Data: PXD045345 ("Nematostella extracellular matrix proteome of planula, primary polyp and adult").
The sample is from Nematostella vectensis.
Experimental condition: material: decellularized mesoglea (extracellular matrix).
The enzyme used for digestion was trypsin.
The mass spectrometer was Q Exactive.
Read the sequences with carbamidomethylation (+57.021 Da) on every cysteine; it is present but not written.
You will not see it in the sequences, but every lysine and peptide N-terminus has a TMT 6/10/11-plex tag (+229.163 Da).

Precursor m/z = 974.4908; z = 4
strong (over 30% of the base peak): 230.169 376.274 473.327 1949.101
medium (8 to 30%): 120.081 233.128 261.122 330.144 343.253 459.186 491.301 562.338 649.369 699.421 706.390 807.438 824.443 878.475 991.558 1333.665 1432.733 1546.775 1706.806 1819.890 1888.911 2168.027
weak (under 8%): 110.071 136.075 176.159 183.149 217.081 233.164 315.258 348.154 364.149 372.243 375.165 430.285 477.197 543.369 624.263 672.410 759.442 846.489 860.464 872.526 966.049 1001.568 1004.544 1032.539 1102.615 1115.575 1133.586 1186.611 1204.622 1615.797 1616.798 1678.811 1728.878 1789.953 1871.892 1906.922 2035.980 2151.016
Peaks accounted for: y1 +K at 376.274; y2 +D at 491.301; y3 +A at 562.338; y4 +S at 649.369; y5 +G at 706.390; y6 +T at 807.438; y7 +A at 878.475; y8 +L at 991.558; b2 +AA at 372.243; b6 at 824.443; b8 +AH at 1032.539; b9 +T at 1133.586; b10 +A at 1204.622; b11 +E at 1333.665; b12 +V at 1432.733; b13 +N at 1546.775; b14 +C at 1706.806; b15 +L at 1819.890; b16 +S at 1906.922; b18 +FN at 2168.027; y7-H2O at 860.464; b9-H2O at 1115.575; b10-H2O at 1186.611; b16-H2O at 1888.911; b17-H2O at 2035.980; b18-NH3 at 2151.016; a8 at 1004.544; a14 at 1678.811; int SE at 217.081; int PY-CO at 233.128; int PY at 261.122; int PYS-H2O at 330.144; int PYS at 348.154; int SEF at 364.149; int NPY at 375.165; int PYSE at 477.197; int PYSEF at 624.263; imm(H) at 110.071; imm(F) at 120.081; imm(Y) at 136.075; tag ion at 230.169
Peptide call: AAHTVDAHTAEVNCLSFNPYSEFILATGSADK (near certain)
Mods: only the fixed ones | Formula: C166[13C]8H266N42[15N]2O55S | Monoisotopic mass: 3893.9300 Da | Error: +1.1 ppm | Intensity explained: 64% | Cleavages seen: 20 of 31 | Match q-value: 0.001 | Protein: Histone-binding protein RBBP4-like N-terminal domain-containing protein (NEMVEDRAFT_v1g165676, A7S2K4) | Position in protein: 251-282 | Species: Nematostella vectensis